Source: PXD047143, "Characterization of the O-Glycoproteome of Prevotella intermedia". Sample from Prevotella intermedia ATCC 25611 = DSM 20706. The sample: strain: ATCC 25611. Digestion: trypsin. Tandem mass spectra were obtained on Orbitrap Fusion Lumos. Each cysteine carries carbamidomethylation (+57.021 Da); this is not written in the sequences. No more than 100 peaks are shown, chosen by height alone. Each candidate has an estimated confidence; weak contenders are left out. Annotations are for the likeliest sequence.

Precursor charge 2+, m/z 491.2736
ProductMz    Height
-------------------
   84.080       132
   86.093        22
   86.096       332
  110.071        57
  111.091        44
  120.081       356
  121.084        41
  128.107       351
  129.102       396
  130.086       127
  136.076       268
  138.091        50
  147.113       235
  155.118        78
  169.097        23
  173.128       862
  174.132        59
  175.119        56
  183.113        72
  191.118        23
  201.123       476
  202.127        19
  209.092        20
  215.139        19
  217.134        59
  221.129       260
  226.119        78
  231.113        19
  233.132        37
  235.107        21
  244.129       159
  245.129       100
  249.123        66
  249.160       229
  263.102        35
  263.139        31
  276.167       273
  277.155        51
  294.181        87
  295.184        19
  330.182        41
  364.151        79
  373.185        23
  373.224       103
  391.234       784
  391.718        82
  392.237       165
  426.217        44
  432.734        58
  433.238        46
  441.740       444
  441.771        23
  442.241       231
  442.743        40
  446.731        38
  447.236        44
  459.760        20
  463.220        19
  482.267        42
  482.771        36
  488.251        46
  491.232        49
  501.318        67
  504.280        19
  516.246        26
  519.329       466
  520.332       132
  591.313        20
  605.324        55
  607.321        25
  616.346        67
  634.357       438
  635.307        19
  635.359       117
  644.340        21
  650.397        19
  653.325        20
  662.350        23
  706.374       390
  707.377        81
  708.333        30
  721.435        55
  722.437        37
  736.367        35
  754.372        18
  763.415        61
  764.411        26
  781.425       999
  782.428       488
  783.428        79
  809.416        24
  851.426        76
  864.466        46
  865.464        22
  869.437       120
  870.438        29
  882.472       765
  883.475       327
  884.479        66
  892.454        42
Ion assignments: 147.113 y1 +K | 294.181 y2 +F | 391.234 y3 +P | 519.329 y4 +K | 634.357 y5 +D | 781.425 y6 +F | 882.472 y7 +T | 441.740 y7 2+ | 201.123 b2 +VT | 463.220 b4 +FD | 591.313 b5 +K | 129.102 y1-H2O | 130.086 y1-NH3 | 277.155 y2-NH3 | 373.224 y3-H2O | 501.318 y4-H2O | 616.346 y5-H2O | 763.415 y6-H2O | 864.466 y7-H2O | 432.734 y7-H2O 2+ | 183.113 b2-H2O | 330.182 b3-H2O | 173.128 a2 | 482.267 parent-H2O 2+ | 217.134 int. PF-CO | 221.129 int. TF-CO | 231.113 int. TF-H2O | 235.107 int. FD-CO | 244.129 int. DK | 245.129 int. PF | 249.123 int. TF | 263.102 int. FD | 364.151 int. TFD | 488.251 int. FDKP | 84.080 imm(K-NH3) | 120.081 imm(F) | 121.084 imm(F) 13C | 174.132 a2 13C | 202.127 b2 13C | 295.184 y2 13C | 392.237 y3 13C | 433.238 y7-H2O 2+ 13C | 442.241 y7 2+ 13C | 442.743 y7 2+ 13C2 | 482.771 parent-H2O 2+ 13C | 520.332 y4 13C | 635.359 y5 13C | 782.428 y6 13C | 783.428 y6 13C2 | 865.464 y7-H2O 13C | 883.475 y7 13C | 884.479 y7 13C2
Sequences that fit:
#1 VTFDKPFK	almost certain
PTMs: none
Theoretical neutral mass: 980.5331 Da
Mass error: -0.5 ppm
Explained intensity: 74%
Backbone bonds with an ion: 7 of 7